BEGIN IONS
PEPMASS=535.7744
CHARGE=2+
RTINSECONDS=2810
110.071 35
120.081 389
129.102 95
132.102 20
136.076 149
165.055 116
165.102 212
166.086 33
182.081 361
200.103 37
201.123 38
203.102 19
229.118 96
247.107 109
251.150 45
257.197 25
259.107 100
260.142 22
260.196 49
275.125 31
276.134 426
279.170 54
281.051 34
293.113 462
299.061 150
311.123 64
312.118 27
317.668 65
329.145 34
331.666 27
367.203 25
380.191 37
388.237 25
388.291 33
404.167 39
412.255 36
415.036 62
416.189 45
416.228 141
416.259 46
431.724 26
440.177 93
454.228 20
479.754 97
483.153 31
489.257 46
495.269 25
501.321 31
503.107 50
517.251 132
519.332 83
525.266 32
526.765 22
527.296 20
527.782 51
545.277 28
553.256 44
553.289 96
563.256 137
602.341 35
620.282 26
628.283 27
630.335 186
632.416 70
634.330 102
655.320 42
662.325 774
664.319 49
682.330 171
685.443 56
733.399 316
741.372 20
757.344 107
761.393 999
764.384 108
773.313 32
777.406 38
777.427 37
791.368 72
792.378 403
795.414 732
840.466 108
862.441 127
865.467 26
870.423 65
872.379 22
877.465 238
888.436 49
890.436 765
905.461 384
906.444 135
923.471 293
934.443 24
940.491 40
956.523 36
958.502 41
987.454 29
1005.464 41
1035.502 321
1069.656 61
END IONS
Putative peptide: FQIEHHLF, probability 0.99
Modified residues: none; Molecular formula: C52H71N13O12; Explained intensity: 34%; Cleavages seen: 7 of 7; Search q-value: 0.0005; Measured neutral mass: 1069.534 Da; Residues whose order the peaks leave open: none
Fragment annotation: 795.414 y6+ | 276.134 b2+ | 792.378 b6+ | 120.081 imm(F) | 905.461 b7+ | 923.471 y7+ | 877.465 a7+ | 682.330 y5+ | 416.228 y3+ | 906.444 y7-NH3+ | 517.251 internal IEHH | 764.384 a6+ | 259.107 b2-NH3+ | 553.289 y4+ | 279.170 y2+ | 888.436 b7-NH3+ | 664.319 y5-H2O+ | 655.320 b5+ | 404.167 internal EHH | 777.406 y6-H2O+ | 380.191 internal IEH | 110.071 imm(H) | 166.086 y1+ | 526.765 p-H2O++

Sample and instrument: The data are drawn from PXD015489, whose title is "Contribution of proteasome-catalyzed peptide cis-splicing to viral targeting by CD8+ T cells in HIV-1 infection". The analysed material came from Homo sapiens. The sample: strain: C8166; material: T cell line cells; treatment: uninfected; extract: HLA class I-bound peptides (W6/32 immunoprecipitation). Digestion enzyme: none used. Spectrometer: Orbitrap Fusion Lumos.